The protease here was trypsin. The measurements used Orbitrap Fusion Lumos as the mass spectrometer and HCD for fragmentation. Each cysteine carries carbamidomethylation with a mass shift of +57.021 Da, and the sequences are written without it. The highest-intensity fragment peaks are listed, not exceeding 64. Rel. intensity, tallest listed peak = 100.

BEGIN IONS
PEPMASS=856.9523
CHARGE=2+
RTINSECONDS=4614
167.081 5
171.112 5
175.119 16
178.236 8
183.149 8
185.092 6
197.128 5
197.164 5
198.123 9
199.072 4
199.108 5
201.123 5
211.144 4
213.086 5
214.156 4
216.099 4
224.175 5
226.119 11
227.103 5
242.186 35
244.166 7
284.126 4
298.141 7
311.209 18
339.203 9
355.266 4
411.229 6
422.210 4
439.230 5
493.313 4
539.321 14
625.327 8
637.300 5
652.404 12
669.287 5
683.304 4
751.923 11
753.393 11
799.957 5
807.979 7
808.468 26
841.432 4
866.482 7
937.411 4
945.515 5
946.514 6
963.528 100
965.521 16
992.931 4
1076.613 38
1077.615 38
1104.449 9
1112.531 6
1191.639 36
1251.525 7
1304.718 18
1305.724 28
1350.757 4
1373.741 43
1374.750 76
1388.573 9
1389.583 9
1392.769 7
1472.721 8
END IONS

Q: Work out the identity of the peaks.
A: 175.12 = y1, 625.33 = y5, 753.39 = y6, 866.48 = y7, 963.53 = y8, 1076.61 = y9, 1191.64 = y10, 1304.72 = y11, 242.19 = b2, 637.30 = b5, 945.52 = y8-H2O, 946.51 = y8-NH3, 1373.74 = y12-H3PO4, 224.18 = b2-H2O, 311.21 = b3-H3PO4, 539.32 = b5-H3PO4, 652.40 = b6-H3PO4, 1077.62 = b10-H3PO4, 807.98 = precursor-H3PO4²⁺, 183.15 = internal LP-CO, 201.12 = internal SL, 211.14 = internal LP, 216.10 = internal QS, 339.20 = internal PIQ, 1305.72 = y11 13C

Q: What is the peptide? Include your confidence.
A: IKS[+79.9663]IDLPIQSSLYR 0.99

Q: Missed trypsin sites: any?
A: Yes, 1; the enzyme did not cut after K2.

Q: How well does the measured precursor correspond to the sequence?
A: m/z calculated: 856.9528. Resulting error: -0.5 ppm.

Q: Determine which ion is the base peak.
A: m/z 963.528 represents y8, namely the last 8 residues (PIQSSLYR), charge 1+.